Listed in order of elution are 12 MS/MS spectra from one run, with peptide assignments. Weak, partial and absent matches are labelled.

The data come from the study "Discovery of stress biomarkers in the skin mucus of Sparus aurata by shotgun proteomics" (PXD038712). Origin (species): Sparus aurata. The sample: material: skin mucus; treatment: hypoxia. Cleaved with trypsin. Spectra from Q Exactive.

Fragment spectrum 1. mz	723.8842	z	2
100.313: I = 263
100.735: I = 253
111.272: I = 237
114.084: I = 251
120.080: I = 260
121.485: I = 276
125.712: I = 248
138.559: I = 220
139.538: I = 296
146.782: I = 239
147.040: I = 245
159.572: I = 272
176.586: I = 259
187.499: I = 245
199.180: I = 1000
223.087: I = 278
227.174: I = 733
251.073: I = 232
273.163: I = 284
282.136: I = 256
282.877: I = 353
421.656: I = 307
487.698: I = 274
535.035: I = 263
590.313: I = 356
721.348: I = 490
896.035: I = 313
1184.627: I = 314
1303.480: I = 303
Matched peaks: [(199.18, "a2"), (227.17, "b2"), (721.35, "y6"), (590.31, "y5")]
First choice: LLATAQQMLQDSK (0.90)
Chemical formula: C61H107N17O21S; Error: -0.7 ppm; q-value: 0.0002; Observed mass: 1445.754 Da; Order not fixed by the main ion series: A3-Q7, L9-K13

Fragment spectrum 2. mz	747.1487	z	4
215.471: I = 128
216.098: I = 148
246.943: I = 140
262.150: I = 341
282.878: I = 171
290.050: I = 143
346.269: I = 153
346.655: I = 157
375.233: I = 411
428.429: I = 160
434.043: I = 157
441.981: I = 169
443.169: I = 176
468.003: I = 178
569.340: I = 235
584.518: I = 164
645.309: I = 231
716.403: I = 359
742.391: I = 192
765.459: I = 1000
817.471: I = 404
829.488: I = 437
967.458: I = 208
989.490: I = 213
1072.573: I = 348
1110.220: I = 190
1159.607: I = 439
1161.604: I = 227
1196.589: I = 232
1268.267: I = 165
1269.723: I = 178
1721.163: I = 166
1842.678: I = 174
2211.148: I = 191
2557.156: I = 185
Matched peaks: [(765.46, "y7"), (375.23, "y3"), (817.47, "y15++"), (262.15, "y2"), (569.34, "y5"), (1269.72, "y11")]
First choice: QTIQC(+57.02)AVTHAAGNPPAVTFQKPVPPISR (0.90)
Chemical formula: C132H213N39O38S; Error: +0.1 ppm; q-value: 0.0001; Observed mass: 2984.566 Da; Order not fixed by the main ion series: Q1-N13, P14-V17, T18-K21, P22-V23, S27-R28
Further peaks fit a co-eluting peptide: SGGMSNELNNIISR/2 at m/z 746.36, with y6 716.40, y7 829.49, y9 1072.57, y10 1159.61

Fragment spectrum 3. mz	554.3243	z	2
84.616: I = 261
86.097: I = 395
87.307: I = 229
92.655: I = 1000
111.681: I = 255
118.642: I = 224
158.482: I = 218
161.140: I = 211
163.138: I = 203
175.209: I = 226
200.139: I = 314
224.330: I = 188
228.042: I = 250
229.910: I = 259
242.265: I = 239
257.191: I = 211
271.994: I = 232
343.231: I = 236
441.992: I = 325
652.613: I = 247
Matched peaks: [(200.14, "b2"), (343.23, "y3")]
First choice: AKGHGKWPVK (0.60)
Observed mass: 1106.634 Da

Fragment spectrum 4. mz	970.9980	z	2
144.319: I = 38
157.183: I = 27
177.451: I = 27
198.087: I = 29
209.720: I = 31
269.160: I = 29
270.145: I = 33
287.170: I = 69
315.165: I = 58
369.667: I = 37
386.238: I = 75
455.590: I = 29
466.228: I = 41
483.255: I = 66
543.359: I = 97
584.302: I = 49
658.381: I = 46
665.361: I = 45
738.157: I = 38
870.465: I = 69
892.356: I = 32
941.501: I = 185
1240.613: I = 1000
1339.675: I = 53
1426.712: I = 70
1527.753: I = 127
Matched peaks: [(1240.61, "y12"), (941.50, "y9"), (1527.75, "y15"), (543.36, "y5"), (1426.71, "y14"), (287.17, "a4"), (870.47, "y8"), (315.17, "b4"), (1339.68, "y13"), (584.30, "b7-H2O"), (658.38, "y6"), (198.09, "b3-H2O")]
First choice: GTGVVTSVPSDAPDDIAALR (0.90)
Chemical formula: C82H137N23O31; Error: -1.9 ppm; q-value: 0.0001; Observed mass: 1939.981 Da; Order not fixed by the main ion series: G1-V4, P9-D11, P13-D14, I16-R20

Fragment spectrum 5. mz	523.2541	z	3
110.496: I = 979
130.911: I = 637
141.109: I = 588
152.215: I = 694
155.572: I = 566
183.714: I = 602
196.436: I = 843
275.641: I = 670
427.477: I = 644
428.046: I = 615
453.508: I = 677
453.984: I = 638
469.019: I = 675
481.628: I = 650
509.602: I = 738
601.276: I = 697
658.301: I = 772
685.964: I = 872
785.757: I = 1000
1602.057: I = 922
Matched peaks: [(601.28, "b6"), (275.64, "y4++")]
First choice: NAVVC(+57.02)GFNVGC(+57.02)RSK (0.60)
Observed mass: 1566.740 Da

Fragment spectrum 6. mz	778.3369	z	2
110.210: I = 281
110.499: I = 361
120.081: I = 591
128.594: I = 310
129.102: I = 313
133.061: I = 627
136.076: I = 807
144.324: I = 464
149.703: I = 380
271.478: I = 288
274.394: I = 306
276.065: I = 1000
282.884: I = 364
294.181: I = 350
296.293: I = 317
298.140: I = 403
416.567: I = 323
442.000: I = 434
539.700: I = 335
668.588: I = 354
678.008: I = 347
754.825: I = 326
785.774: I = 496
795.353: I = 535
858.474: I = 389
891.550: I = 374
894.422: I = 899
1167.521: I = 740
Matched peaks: [(276.07, "b2"), (894.42, "y8"), (120.08, "immonium F"), (795.35, "y7"), (294.18, "y2"), (129.10, "y1-H2O")]
First choice: DC(+57.02)ISWVGEEGEFK (0.90)
Chemical formula: C68H98N16O24S; Error: -4.4 ppm; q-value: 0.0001; Observed mass: 1554.659 Da; Order not fixed by the main ion series: D1-C2, I3-W5, G7-E11, F12-K13

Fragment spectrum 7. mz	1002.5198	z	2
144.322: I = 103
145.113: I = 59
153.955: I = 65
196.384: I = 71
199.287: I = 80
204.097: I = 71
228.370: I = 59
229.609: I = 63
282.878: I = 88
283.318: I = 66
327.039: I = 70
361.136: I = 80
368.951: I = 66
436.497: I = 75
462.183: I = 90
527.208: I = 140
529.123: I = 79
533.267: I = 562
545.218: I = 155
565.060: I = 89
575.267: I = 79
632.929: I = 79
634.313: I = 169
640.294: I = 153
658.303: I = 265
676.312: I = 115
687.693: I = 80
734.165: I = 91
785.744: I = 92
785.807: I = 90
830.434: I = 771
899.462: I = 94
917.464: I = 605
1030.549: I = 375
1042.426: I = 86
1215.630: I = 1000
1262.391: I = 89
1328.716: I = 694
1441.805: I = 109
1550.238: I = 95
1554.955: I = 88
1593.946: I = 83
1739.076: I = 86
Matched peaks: [(1215.63, "y12"), (830.43, "y8"), (1328.72, "y13"), (917.46, "y9"), (533.27, "y5"), (1030.55, "y10"), (658.30, "b7-H2O"), (634.31, "y6"), (545.22, "b6-H2O"), (676.31, "b7"), (1441.81, "y14"), (899.46, "y9-H2O"), (462.18, "b5"), (361.14, "int(SSAD)")]
First choice: TSSADTILGQLSPVTPSSSR (0.90)
Chemical formula: C83H142N24O33; Error: +4.0 ppm; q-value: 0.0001; Observed mass: 2003.025 Da; Order not fixed by the main ion series: T1-D5, G9-Q10, P13-V14, P16-R20

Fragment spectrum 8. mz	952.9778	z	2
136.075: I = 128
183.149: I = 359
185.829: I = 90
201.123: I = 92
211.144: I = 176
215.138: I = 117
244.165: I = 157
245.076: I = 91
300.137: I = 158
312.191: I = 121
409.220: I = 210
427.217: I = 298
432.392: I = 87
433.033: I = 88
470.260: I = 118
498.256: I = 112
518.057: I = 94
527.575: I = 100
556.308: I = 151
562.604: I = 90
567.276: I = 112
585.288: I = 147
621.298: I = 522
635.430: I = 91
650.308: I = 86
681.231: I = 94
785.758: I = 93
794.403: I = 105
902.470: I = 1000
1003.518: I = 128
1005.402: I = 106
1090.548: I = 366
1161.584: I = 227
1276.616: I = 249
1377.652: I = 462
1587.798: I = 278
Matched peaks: [(902.47, "y8"), (621.30, "y5"), (1377.65, "y13"), (1090.55, "y10"), (183.15, "int(PI-CO)"), (427.22, "int(PITD)"), (1587.80, "y15"), (1276.62, "y12"), (1161.58, "y11"), (409.22, "y3"), (211.14, "int(PI)"), (300.14, "b3-H2O"), (585.29, "int(PITDAS)"), (1003.52, "y9"), (312.19, "int(PIT)"), (215.14, "int(IT)"), (498.26, "int(PITDA)"), (794.40, "y15++")]
First choice: MSVPITDASTPALPDFSR (0.99)
Chemical formula: C83H133N21O28S; Error: +3.2 ppm; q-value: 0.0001; Observed mass: 1903.941 Da; Order not fixed by the main ion series: M1-V3, P4-I5, P11-L13, P14-D15, F16-R18

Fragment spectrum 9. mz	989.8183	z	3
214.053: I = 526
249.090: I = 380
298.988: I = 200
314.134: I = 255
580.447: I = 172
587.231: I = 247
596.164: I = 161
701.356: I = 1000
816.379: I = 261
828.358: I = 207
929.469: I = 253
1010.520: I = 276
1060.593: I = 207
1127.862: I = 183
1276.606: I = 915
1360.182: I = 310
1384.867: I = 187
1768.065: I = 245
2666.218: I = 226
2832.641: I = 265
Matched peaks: [(701.36, "y6"), (249.09, "b2"), (1360.18, "y26++"), (1010.52, "y19++"), (816.38, "y7"), (314.13, "int(PTD)"), (929.47, "y8"), (587.23, "int(PTDSAD)")]
First choice: TM(+15.99)PTDSADLLLDAQAATGHIIDPTNNQK (0.60)
Observed mass: 2966.433 Da

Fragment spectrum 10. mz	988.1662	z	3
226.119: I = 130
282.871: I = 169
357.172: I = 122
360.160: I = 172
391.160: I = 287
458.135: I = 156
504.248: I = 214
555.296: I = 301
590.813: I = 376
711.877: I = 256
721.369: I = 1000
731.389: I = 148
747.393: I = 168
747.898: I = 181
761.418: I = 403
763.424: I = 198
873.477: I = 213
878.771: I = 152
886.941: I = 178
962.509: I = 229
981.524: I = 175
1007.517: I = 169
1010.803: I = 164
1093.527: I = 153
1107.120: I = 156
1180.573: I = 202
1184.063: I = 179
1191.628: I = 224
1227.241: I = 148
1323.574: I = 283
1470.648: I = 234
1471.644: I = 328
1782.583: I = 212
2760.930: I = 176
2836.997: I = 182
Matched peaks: [(721.37, "y7"), (590.81, "b11++"), (555.30, "b10++"), (711.88, "b13++"), (962.51, "y9"), (1191.63, "y11"), (504.25, "b5"), (747.90, "b14++ M+1"), (981.52, "b9"), (747.39, "b14++"), (731.39, "b7")]
First choice: (-17.03)-QIAAHNILHQAIEAYDTQLQPSTTTSK (0.90)
Chemical formula: C129H204N36O44; Error: -2.2 ppm; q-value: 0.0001; Observed mass: 2961.477 Da; Order not fixed by the main ion series: Q1-H5, N6-I7, L8-H9, I12-E13, Y15-D16, T17-Q18, L19-Q20, P21-K27

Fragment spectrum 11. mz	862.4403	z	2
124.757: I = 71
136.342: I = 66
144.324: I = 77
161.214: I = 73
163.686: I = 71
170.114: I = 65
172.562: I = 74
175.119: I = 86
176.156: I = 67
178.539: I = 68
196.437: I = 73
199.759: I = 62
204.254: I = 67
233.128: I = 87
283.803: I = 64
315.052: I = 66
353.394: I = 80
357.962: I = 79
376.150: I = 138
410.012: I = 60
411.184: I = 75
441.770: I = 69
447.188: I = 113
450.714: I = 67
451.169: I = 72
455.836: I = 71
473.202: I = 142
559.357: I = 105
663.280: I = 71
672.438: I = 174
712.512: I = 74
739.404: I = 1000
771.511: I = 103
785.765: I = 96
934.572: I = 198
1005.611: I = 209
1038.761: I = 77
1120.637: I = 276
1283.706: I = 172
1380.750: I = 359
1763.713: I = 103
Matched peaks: [(739.40, "y13++"), (1380.75, "y12"), (1120.64, "y10"), (1005.61, "y9"), (934.57, "y8"), (672.44, "y6"), (1283.71, "y11"), (473.20, "int(PPYD)"), (376.15, "int(PYD)"), (447.19, "int(PYDA)"), (559.36, "y5"), (771.51, "y7"), (175.12, "y1")]
First choice: DMPPYDAYVLGLITR (0.99)
Chemical formula: C79H122N18O23S; Error: +0.6 ppm; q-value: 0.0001; Observed mass: 1722.866 Da; Order not fixed by the main ion series: D1-M2, G11-T14

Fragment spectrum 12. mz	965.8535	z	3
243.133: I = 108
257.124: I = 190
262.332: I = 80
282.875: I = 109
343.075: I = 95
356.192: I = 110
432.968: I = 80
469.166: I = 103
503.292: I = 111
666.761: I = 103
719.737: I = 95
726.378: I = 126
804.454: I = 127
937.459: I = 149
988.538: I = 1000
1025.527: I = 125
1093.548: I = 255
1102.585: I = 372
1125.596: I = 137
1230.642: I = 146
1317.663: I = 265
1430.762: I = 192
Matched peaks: [(988.54, "y9"), (1102.59, "y10"), (1317.66, "y12"), (1430.76, "y13"), (257.12, "b3"), (937.46, "b10-NH3"), (1230.64, "y11"), (804.45, "y7"), (726.38, "b8"), (1025.53, "b11"), (503.29, "y4"), (356.19, "b4"), (243.13, "int(IE)")]
First choice: AGQVADAILDAVIEVLSQNPSSTLNTIR (0.90)
Chemical formula: C124H211N35O44; Error: +1.3 ppm; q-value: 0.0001; Observed mass: 2894.539 Da; Order not fixed by the main ion series: A1-Q3, A5-I8, L9-A11, V12-V15, P20-S21, S22-L24, N25-R28